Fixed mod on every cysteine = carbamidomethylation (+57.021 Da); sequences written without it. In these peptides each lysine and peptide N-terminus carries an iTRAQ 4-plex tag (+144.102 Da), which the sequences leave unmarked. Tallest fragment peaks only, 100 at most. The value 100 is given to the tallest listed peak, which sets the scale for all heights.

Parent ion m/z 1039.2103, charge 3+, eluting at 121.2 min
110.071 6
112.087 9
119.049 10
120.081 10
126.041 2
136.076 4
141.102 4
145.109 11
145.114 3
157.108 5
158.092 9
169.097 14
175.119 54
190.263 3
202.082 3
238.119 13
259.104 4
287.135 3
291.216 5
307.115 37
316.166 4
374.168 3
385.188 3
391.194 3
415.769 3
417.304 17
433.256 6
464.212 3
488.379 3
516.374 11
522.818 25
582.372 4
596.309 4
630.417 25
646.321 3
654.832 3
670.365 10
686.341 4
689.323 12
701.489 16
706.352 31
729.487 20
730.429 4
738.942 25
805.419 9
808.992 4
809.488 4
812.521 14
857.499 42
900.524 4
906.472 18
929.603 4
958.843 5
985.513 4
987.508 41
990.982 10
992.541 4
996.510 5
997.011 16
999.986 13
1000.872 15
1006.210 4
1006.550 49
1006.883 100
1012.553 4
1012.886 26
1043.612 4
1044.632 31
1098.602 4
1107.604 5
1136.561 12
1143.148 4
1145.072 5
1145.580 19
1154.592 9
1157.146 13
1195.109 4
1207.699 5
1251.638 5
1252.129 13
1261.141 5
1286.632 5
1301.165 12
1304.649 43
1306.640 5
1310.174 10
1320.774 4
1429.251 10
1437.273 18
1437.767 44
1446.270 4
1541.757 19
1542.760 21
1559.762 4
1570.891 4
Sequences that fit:
#1 KVNVTVDYIRPAS(ph)PATETVPAFSER (0.99)
Mods: phosphorylation on S13; Theoretical neutral mass: 3114.5995 Da; Stretches of unproven order: P11-S13, P14-A15, T16-E17, P20-F22, S23-E24
Fragment assignments: immonium R-NH3 112.087 | immonium F 120.081 | immonium Y 136.076 | internal PA-CO 141.102 | tag ion 145.109 | y1-H2O 157.108 | y1-NH3 158.092 | internal PA 169.097 | y1 175.119 | y2-NH3 287.135 | internal PAF 316.166 | y3-NH3 374.168 | y3 391.194 | b5^2 415.769 | b1 417.304 | internal YIR 433.256 | a2 488.379 | b2 516.374 | b7^2 522.818 | b3 630.417 | y6-NH3 689.323 | a4 701.489 | y6 706.352 | b4 729.487 | b10-NH3^2 730.429 | b10^2 738.942 | y7 805.419 | b5-H2O 812.521 | b13-H3PO4^2 857.499 | y8 906.472 | b6 929.603 | y18-H3PO4^2 987.508 | precursor-H3PO4^3 1006.550 | precursor-H3PO4^3 13C 1006.883 | b7 1044.632 | y10 1136.561 | y21-H3PO4^2 1145.072 | b8 1207.699 | y23-H3PO4^2 1251.638 | y23-H3PO4^2 13C 1252.129 | y12-H2O 1286.632 | y24-H3PO4^2 1301.165 | y12 1304.649 | b9 1320.774 | y15-H3PO4 1541.757 | y15-H3PO4 13C 1542.760

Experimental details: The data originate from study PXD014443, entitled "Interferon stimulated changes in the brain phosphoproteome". Species sampled: Mus musculus. Recorded for this sample: material: primary astrocytes; extract: singly phosphorylated peptides; fraction: 2. Protease for the digest: trypsin. Source instrument: Q Exactive.